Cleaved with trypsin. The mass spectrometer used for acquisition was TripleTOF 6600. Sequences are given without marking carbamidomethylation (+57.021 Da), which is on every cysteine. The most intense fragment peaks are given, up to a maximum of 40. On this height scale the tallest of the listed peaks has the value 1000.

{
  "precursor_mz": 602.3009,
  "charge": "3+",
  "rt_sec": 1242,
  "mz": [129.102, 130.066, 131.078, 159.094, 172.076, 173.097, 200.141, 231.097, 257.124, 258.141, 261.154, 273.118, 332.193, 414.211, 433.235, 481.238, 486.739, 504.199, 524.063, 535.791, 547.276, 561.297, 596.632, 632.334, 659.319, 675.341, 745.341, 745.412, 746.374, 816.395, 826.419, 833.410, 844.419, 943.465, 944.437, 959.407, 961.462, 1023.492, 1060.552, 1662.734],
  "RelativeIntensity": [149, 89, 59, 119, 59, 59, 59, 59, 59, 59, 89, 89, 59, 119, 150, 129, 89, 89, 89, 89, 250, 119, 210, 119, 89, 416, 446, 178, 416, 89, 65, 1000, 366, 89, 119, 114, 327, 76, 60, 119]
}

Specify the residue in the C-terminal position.
Lysine (K).

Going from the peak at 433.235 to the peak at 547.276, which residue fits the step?
The residue matching the gap of 114.041 is asparagine (N), residue mass 114.043.

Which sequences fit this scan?
AKTEEWVQSAQNTANK, 99%

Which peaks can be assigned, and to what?
129.102 [y1-H2O] | 159.094 [W immonium] | 200.141 [b2] | 231.097 [int(TE)] | 261.154 [y2] | 332.193 [y3] | 414.211 [int(WVQ)] | 433.235 [y4] | 481.238 [y9 2+] | 486.739 [b8 2+] | 547.276 [y5] | 596.632 [p-NH3 3+] | 675.341 [y6] | 745.341 [b6] | 746.374 [y7] | 816.395 [y8-NH3] | 826.419 [b7-H2O] | 833.410 [y8] | 844.419 [b7] | 943.465 [y9-H2O] | 944.437 [y9-NH3] | 961.462 [y9] | 1060.552 [y10]